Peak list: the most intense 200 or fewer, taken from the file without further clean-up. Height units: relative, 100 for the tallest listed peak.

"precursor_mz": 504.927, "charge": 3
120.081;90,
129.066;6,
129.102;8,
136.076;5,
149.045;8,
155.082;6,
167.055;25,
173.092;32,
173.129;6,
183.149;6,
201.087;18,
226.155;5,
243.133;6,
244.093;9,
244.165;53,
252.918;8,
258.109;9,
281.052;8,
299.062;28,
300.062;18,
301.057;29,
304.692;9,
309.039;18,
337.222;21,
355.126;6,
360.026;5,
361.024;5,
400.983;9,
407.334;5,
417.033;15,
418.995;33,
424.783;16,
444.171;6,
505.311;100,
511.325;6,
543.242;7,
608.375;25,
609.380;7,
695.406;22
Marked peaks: 120.081 = imm F, 129.066 = internal-GA, 129.102 = y1-H2O+, 155.082 = internal-PG, 173.092 = a2+, 201.087 = b2+, 226.155 = y2-H2O+, 244.093 = internal-GAD, 244.165 = y2+, 258.109 = b3+, 304.692 = y6++, 444.171 = b5+, 511.325 = y5+, 543.242 = b6+, 608.375 = y6+, 609.380 = y6+ iso1, 695.406 = y7+
Top candidate: AEGADVFQSPGPIPK
P(correct): 99%
Modifications: none
Molecular formula: C68H105N17O22
Calculated monoisotopic mass: 1511.7620 Da
Matched intensity: 46%
Bonds covered: 8 of 14
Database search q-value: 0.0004
Observed mass: 1511.759 Da
Order not shown by the fragments: A1-E2, A4-D5, F7-Q8, G11-I13, P14-K15

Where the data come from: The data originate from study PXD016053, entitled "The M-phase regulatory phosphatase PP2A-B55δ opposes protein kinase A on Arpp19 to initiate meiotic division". Origin (species): Xenopus laevis. Protease: trypsin. Tandem mass spectra were obtained on Q Exactive Plus.